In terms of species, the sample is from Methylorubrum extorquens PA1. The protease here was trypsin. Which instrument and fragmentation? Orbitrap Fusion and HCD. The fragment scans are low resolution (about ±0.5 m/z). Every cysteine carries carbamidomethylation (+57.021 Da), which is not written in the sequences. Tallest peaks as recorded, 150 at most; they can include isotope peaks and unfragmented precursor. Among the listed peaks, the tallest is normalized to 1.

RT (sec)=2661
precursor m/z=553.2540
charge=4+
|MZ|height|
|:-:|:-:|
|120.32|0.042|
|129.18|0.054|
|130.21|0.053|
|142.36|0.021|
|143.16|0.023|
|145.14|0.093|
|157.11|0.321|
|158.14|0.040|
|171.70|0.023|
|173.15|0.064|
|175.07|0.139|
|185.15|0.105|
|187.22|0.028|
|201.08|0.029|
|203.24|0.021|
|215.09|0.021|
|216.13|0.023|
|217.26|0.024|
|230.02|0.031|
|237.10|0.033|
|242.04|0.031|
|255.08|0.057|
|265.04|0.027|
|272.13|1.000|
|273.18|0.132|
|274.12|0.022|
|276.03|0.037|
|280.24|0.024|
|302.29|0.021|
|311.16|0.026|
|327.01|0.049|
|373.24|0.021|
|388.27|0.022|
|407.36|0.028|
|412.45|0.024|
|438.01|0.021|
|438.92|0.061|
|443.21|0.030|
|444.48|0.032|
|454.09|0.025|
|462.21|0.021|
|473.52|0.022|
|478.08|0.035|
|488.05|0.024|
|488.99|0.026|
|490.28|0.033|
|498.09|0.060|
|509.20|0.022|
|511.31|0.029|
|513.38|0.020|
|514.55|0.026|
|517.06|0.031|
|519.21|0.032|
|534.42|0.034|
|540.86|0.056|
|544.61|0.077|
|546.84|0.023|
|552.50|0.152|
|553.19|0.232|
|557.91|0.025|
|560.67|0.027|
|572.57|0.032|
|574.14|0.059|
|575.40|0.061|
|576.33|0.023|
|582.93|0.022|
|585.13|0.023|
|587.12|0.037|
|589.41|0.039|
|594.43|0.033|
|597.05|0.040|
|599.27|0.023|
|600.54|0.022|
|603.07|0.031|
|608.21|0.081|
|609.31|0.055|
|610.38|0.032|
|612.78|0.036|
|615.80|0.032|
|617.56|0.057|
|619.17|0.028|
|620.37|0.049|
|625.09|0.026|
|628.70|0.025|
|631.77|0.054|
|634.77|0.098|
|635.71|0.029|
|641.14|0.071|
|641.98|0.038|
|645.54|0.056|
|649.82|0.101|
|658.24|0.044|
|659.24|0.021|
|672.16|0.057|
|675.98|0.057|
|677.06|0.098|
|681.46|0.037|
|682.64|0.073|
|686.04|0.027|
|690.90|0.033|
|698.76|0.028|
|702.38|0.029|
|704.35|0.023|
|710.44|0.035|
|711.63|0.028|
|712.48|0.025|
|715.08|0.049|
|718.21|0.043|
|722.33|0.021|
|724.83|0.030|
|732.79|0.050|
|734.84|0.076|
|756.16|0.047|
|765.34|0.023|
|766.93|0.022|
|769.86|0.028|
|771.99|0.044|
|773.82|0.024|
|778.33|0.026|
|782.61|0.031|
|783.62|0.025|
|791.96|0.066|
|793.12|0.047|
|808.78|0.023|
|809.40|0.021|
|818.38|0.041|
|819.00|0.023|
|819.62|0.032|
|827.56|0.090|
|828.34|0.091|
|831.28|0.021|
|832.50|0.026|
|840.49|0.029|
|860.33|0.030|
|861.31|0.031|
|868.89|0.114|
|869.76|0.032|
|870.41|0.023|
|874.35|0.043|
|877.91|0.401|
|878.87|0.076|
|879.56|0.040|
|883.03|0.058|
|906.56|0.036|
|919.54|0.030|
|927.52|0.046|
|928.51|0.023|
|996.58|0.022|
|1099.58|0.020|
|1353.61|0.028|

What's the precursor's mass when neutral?
Computed: 2208.987 Da. Method: (m/z − 1.00728) × 4.

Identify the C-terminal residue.
Arginine [R].

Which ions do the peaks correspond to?
175.07 [y1] | 272.13 [y2] | 634.77 [y9^2+] | 185.15 [b2] | 828.34 [b8] | 1099.58 [b10] | 157.11 [a2 or y1-H2O]

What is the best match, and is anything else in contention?
ALTADDLQDRYHTYCDPR
ID confidence: 99%

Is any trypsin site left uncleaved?
1, located after R10.